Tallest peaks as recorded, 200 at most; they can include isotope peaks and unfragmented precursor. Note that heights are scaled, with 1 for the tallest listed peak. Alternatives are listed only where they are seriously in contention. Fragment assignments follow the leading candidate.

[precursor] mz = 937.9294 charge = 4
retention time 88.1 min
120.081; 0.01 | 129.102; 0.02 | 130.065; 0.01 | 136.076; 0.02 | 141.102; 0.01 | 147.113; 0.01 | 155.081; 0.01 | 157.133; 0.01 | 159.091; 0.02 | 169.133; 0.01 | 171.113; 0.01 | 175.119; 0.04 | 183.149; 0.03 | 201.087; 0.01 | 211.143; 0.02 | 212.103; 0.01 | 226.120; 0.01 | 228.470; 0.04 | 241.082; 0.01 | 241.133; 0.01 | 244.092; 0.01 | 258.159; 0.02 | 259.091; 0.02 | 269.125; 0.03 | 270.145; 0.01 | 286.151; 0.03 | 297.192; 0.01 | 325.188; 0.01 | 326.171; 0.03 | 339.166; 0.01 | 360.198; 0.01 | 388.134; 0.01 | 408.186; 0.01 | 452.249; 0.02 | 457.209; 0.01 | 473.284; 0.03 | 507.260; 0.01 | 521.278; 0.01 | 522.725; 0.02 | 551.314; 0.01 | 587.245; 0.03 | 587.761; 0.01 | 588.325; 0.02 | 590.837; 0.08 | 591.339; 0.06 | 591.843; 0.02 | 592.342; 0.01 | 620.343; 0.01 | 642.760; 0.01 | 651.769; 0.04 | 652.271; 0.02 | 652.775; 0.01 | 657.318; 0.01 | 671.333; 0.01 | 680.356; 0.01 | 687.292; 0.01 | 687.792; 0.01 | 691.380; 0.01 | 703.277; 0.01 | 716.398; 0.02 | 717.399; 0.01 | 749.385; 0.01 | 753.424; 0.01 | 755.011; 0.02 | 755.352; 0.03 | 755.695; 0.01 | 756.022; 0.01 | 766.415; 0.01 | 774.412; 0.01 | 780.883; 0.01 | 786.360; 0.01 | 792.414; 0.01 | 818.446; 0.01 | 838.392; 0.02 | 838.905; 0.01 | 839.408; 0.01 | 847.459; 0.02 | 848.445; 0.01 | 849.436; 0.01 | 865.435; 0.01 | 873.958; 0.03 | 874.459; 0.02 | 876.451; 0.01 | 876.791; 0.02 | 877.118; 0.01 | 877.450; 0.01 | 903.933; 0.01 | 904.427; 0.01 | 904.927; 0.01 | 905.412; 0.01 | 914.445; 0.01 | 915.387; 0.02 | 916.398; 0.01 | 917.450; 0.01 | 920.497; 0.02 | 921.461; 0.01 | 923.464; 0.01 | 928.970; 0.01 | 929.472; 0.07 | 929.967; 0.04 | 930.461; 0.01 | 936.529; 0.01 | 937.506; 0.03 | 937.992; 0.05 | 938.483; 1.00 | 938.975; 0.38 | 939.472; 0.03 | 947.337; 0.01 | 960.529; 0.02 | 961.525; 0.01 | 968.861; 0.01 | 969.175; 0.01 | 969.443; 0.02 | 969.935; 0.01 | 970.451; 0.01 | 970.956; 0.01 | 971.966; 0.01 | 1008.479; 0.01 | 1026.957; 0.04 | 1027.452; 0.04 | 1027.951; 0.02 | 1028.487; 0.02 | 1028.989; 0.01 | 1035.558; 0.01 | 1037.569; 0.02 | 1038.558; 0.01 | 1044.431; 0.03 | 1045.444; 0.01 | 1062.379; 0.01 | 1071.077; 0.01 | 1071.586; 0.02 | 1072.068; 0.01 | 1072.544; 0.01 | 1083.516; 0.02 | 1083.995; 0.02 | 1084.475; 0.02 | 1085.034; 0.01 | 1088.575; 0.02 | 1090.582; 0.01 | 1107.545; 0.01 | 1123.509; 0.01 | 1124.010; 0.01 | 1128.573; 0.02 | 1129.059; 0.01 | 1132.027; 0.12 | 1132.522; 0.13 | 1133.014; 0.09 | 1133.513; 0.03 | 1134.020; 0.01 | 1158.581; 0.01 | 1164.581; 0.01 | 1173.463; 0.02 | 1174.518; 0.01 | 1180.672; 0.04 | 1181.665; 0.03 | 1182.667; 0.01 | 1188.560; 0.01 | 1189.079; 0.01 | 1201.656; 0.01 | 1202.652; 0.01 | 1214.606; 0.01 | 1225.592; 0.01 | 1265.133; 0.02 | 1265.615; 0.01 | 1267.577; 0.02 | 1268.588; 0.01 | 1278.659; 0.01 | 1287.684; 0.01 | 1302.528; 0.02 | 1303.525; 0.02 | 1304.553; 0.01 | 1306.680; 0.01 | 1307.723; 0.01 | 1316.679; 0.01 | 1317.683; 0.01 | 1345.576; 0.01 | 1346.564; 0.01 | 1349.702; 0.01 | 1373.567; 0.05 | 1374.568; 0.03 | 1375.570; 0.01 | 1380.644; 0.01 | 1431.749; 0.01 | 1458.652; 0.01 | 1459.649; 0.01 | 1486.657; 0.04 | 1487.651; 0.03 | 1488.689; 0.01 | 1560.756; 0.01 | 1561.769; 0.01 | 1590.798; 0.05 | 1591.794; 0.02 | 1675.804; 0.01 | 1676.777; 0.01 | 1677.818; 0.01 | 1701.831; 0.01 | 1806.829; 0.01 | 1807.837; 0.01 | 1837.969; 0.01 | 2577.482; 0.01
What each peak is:
  175.119 y1 +R
  360.198 y3 +GQ
  473.284 y4 +L
  716.398 y6 +KD
  847.459 y7 +M
  960.529 y8 +L
  1088.575 y9 +Q
  1201.656 y10 +L
  1316.679 y11 +D
  1431.749 y12 +D
  1560.756 y13 +E
  780.883 y13(2+)
  1675.804 y14 +D
  838.392 y14(2+)
  1806.829 y15 +M
  903.933 y15(2+)
  969.443 y16(2+) +M
  1026.957 y17(2+) +D
  1083.516 y18(2+) +L
  1132.027 y19(2+) +P
  755.011 y19(3+)
  1188.560 y20(2+) +L
  657.318 b5
  786.360 b6 +E
  915.387 b7 +E
  1044.431 b8 +E
  522.725 b8(2+)
  587.245 b9(2+) +E
  1302.528 b10 +E
  651.769 b10(2+)
  1373.567 b11 +A
  687.292 b11(2+)
  1486.657 b12 +L
  286.151 y2-17
  1123.509 y19-17(2+)
  642.760 b10-18(2+)
  1345.576 a11
  1458.652 a12
  326.171 internal PLD
  388.134 internal EEE
  457.209 internal PLDM
  703.277 internal PLDMMD
  652.271 b10(2+) M+1
  652.775 b10(2+) M+2
  687.792 b11(2+) M+1
  717.399 y6 M+1
  755.352 y19(3+) M+1
  904.427 y15(2+) M+1
  904.927 y15(2+) M+2
  916.398 b7 M+1
  961.525 y8 M+1
  1027.452 y17(2+) M+1
  1027.951 y17(2+) M+2
  1124.010 y19-17(2+) M+1
  1132.522 y19(2+) M+1
  1133.014 y19(2+) M+2
  1133.513 y19(2+) M+3
  1202.652 y10 M+1
  1303.525 b10 M+1
  1317.683 y11 M+1
  1374.568 b11 M+1
  1375.570 b11 M+2
  1459.649 a12 M+1
  1487.651 b12 M+1
  1561.769 y13 M+1
  1807.837 y15 M+1
Assignment: IEREEEEEEEALPLDMMDEDDLQLMKDLGQR
Confidence: 0.99
Mods: none; Molecular formula: C154H250N40O62S3; Calculated mass: 3747.6801 Da; Organism: Homo sapiens; Residues the ladder does not order: I1-E5, K26-D27, G29-Q30

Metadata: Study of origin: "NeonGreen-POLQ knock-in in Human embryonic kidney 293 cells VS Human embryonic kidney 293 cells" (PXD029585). Sampled organism(s): Homo sapiens. Recorded for this sample: strain: HEK-293T; material: nuclear extract; extract: mNeonGreen-Trap immunoprecipitation. Digestion enzyme: trypsin. Recorded with HCD fragmentation (instrument: Orbitrap Exploris 480).